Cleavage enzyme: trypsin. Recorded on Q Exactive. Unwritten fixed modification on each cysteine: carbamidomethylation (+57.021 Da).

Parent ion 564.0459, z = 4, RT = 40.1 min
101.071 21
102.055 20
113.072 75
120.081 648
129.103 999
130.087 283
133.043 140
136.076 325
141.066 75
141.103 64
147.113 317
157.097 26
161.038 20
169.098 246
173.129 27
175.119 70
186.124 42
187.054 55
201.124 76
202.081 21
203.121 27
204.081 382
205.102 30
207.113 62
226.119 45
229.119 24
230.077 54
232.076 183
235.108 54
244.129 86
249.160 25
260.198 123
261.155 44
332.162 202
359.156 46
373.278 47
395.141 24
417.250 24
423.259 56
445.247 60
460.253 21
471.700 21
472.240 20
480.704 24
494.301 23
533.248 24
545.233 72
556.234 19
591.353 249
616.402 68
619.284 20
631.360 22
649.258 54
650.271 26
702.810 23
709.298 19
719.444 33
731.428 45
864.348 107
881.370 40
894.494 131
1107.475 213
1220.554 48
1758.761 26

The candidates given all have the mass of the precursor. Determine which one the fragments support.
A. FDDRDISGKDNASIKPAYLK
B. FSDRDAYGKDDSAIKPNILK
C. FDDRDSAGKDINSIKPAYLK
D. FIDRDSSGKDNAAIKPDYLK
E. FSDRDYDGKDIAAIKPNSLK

Answer C: FDDRDSAGKDINSIKPAYLK. In terms of matched b and y ions, the counts are 7 for A, 4 for B, 11 for C, 4 for D and 3 for E.

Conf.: 99%
Ions assigned: y1-H2O = 129.103 | Imm-F = 120.081 | Imm-Y = 136.076 | y1 = 147.113 | y1-NH3 = 130.087 | y5 = 591.353 | internal PA = 169.098 | b10 = 1107.475 | internal PAY = 332.162 | y2 = 260.198 | b8 = 864.348 | internal KD = 244.129 | internal SI = 201.124 | b10-H2O 2+ = 545.233 | internal PA-CO = 141.103 | internal PAYL = 445.247 | y3 = 423.259 | a2 = 235.108 | b5 = 649.258 | b11 = 1220.554 | internal GK = 186.124 | y6 = 719.444 | internal SI-CO = 173.129 | internal DI = 229.119 | b13-NH3 2+ = 702.810 | y4 = 494.301 | y11 2+ = 631.360 | internal NS = 202.081 | internal KPAY = 460.253
Another precursor seems to contribute: CAYDSGVLIK, charge 2, m/z 563.29; its peaks: b2 = 232.076 | y3 = 373.278 | b3 = 395.141 | y6 = 616.402 | y7 = 731.428 | y8 = 894.494